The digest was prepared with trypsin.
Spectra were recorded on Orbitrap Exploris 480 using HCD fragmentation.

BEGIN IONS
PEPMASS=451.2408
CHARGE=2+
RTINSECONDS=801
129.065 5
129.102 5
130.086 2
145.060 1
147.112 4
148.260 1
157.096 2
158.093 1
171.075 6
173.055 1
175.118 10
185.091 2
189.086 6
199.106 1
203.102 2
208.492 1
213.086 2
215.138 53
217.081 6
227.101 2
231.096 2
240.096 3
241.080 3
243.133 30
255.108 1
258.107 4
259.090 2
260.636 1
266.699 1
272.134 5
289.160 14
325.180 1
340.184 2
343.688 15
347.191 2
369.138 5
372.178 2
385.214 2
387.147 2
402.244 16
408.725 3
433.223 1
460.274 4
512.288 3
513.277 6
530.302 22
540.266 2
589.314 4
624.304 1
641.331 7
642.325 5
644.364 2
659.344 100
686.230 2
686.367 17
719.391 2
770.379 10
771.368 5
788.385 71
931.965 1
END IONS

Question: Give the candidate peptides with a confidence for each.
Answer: IEEQINR
Posterior probability: 0.99

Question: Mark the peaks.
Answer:
y5 659.344
y6 788.385
a2 215.138
b2 243.133
y4 530.302
y3 402.244
y2 289.160
y6-H2O 770.379
y1 175.118
y5-H2O 641.331
y4-NH3 513.277
int EEQ-H2O 369.138
y2-NH3 272.134
int EQ 258.107
int EQ-H2O 240.096
int EE-H2O 241.080
y4-H2O 512.288
int EE 259.090
b3 372.178
y3-NH3 385.214
int EE-CO 231.096
int EEQ 387.147
y1-NH3 158.093

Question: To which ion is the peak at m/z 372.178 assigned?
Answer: m/z 372.178 is assigned as b3, that is, the first 3 residues (IEE), charge 1+.

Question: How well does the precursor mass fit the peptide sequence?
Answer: Calculation gives m/z 451.2405, hence an error of +0.6 ppm.